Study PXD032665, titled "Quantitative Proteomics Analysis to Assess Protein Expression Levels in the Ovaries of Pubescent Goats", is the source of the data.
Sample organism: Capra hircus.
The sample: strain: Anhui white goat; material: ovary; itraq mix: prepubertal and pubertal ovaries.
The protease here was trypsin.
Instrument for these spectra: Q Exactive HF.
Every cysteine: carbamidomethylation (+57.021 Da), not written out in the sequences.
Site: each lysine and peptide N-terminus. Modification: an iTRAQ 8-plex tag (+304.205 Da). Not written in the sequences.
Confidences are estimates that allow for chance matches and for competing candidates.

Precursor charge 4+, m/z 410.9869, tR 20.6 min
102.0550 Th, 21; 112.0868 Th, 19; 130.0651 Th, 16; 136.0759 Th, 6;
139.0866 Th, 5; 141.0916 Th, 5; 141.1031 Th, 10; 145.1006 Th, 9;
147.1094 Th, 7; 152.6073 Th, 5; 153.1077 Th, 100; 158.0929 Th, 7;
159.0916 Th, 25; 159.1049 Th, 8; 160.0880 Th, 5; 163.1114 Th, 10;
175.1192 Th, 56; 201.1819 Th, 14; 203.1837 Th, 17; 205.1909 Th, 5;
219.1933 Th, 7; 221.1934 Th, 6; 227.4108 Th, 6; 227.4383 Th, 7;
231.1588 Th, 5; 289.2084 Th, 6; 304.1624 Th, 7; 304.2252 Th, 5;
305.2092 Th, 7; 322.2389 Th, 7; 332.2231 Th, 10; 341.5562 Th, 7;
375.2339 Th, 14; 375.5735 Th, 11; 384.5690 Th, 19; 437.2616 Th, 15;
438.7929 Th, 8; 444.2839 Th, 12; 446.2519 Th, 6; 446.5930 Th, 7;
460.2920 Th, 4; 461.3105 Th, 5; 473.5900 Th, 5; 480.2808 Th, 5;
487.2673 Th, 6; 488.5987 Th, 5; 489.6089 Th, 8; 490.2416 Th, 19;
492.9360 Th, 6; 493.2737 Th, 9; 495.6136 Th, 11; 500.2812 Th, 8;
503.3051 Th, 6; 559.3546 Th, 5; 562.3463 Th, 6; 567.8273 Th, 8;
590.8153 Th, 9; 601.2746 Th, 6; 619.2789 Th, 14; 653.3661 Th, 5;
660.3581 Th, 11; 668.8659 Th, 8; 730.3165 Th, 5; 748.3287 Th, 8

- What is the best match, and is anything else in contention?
  #1 RKEEWER	0.99

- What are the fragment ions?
  102.0550 -> imm(E), 112.0868 -> imm(R-NH3), 158.0929 -> y1-NH3, 159.0916 -> imm(W), 175.1192 -> y1, 231.1588 -> b1++, 304.1624 -> y2, 305.2092 -> whole tag, 341.5562 -> b3+++, 384.5690 -> b4+++, 438.7929 -> b2-NH3++, 446.5930 -> b5+++, 461.3105 -> b1, 489.6089 -> b6+++, 490.2416 -> y3, 590.8153 -> y6++, 601.2746 -> y4-H2O, 619.2789 -> y4, 730.3165 -> y5-H2O, 748.3287 -> y5

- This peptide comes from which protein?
  C3H1-type domain-containing protein (A0A8C2RQX3), residues 413 to 419 (other genes whose proteins hold it: 1).

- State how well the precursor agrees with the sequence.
  The calculated m/z is 410.9887, so the error is -4.3 ppm.